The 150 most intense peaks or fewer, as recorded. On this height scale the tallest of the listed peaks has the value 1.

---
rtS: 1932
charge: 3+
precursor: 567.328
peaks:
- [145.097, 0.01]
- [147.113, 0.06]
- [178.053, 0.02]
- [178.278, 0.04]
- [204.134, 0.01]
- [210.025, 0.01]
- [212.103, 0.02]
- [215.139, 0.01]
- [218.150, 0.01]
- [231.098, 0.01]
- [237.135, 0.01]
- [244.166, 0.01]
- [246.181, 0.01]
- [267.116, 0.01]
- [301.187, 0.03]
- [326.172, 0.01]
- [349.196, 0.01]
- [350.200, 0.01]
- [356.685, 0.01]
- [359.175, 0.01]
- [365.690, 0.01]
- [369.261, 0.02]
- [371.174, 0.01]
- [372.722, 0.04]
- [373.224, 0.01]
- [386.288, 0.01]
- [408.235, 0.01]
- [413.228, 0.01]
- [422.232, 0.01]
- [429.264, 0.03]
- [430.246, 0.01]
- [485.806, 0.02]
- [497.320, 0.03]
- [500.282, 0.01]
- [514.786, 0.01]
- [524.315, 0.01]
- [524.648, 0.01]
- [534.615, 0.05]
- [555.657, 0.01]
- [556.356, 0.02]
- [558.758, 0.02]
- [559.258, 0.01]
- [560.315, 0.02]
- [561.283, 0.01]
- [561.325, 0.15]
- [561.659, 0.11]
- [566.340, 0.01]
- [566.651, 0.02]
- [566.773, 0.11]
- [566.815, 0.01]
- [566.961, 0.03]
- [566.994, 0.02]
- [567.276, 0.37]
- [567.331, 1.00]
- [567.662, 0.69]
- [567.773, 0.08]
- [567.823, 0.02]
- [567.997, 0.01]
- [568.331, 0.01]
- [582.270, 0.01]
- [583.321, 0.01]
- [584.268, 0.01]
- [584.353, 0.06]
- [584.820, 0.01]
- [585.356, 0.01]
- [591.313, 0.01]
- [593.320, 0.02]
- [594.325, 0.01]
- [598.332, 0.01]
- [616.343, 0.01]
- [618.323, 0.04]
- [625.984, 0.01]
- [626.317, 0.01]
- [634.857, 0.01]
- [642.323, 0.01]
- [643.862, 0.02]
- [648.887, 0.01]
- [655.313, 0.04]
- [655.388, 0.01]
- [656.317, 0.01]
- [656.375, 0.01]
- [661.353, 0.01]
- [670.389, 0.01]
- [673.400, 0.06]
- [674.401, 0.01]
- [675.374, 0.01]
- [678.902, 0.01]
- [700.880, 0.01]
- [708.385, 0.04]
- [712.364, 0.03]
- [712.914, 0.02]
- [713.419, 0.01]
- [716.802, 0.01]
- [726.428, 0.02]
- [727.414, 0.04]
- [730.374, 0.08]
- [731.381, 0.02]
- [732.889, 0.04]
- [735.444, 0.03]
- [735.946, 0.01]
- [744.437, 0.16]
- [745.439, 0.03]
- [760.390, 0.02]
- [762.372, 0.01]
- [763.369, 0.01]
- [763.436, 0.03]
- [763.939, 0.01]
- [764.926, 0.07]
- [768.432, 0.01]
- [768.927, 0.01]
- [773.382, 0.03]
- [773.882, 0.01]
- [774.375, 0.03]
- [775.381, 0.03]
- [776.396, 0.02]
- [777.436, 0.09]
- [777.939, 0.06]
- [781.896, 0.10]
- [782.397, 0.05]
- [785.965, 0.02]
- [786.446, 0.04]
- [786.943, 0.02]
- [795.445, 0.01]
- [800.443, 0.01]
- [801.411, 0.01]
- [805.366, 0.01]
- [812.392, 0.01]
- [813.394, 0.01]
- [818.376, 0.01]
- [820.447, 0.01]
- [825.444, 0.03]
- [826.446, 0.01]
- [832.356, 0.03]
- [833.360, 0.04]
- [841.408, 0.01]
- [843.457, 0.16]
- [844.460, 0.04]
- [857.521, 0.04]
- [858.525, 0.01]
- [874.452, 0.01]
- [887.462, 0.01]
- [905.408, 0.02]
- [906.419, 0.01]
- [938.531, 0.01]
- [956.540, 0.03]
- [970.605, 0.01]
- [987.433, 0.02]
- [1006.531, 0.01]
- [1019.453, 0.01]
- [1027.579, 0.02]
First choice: ETIRTELIALRQEK
Confidence in the match: 0.99
Other candidates: none close
Formula: C73H130N22O24
Backbone bonds with an ion: 12 of 13
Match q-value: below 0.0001
Source protein: Actin filament-associated protein 1-like 1 (AFAP1L1, Q8TED9)
Protein positions: 634-647
Species: Homo sapiens
Assigned peaks: y1 at 147.113; TI internal at 215.139; b2 at 231.098; b3-H2O at 326.172; b6-H2O++ at 356.685; b6++ at 365.690; y6++ at 372.722; y6++ iso1 at 373.224; b7-H2O++ at 413.228; b7++ at 422.232; y7++ at 429.264; y8++ at 485.806; b4 at 500.282; y13+++ at 524.315; y13+++ iso1 at 524.648; y4 at 560.315; prec-H2O+++ at 561.325; prec-H2O+++ iso1 at 561.659; prec+++ at 567.331; prec+++ iso1 at 567.662; prec+++ iso2 at 567.997; prec+++ iso3 at 568.331; b5-H2O at 583.321; b11++ at 648.887; y5-H2O at 655.388; y5-NH3 at 656.375; y11-NH3++ at 670.389; y5 at 673.400; y5 iso1 at 674.401; y11++ at 678.902; b6-H2O at 712.364; b12++ at 712.914; b12++ iso1 at 713.419; y6-H2O at 726.428; y6-NH3 at 727.414; b6 at 730.374; b6 iso1 at 731.381; y12++ at 735.444; y12++ iso1 at 735.946; y6 at 744.437; y6 iso1 at 745.439; b13-H2O++ at 768.432; b13++ at 777.436; b13++ iso1 at 777.939; y13++ at 785.965; b7-H2O at 825.444; b7-H2O iso1 at 826.446; b7 at 843.457; b7 iso1 at 844.460; y7 at 857.521; y7 iso1 at 858.525; b8-H2O at 938.531; b8 at 956.540; y8 at 970.605; b9 at 1027.579

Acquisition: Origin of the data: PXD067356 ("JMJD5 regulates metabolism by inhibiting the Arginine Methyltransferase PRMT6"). Organisms in this study: Homo sapiens and Mus musculus. Experimental condition: genotype: JMJD5 catalytically dead mutant. The peptides come from proteins digested with trypsin. The instrument was Orbitrap Fusion Lumos, and the fragmentation method was HCD.